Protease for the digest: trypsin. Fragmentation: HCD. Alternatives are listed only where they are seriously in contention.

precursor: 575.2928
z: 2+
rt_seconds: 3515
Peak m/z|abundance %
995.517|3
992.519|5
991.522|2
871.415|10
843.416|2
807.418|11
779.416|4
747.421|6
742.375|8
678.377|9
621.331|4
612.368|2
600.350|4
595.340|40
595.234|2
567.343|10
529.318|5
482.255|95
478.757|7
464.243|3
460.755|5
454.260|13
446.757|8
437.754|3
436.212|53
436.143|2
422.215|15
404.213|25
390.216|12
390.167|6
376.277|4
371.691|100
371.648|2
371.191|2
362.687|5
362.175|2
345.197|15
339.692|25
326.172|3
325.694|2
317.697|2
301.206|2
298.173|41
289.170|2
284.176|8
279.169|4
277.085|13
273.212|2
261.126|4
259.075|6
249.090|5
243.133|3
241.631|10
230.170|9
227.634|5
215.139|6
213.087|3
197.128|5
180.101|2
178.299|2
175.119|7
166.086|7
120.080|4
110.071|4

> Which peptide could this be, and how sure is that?
[+229.1629]-DHIM[+15.9949]EIF
Conf.: almost certain, 99%

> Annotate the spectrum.
m/z 110.071: immonium H
m/z 120.080: immonium F
m/z 166.086: y1
m/z 215.139: EI-CO internal
m/z 230.170: intact tag
m/z 243.133: EI internal
m/z 249.090: M[+15.9949]E-CO internal
m/z 259.075: M[+15.9949]E-H2O internal
m/z 261.126: IM[+15.9949] internal
m/z 277.085: M[+15.9949]E internal
m/z 279.169: y2
m/z 345.197: b1
m/z 362.687: b4-H2O 2+
m/z 371.691: b4 2+
m/z 390.167: IM[+15.9949]E internal
m/z 436.212: b5 2+
m/z 454.260: a2
m/z 464.243: b2-H2O
m/z 482.255: b2
m/z 567.343: a3
m/z 595.340: b3
m/z 678.377: b4-CH4SO
m/z 742.375: b4
m/z 807.418: b5-CH4SO
m/z 843.416: a5
m/z 871.415: b5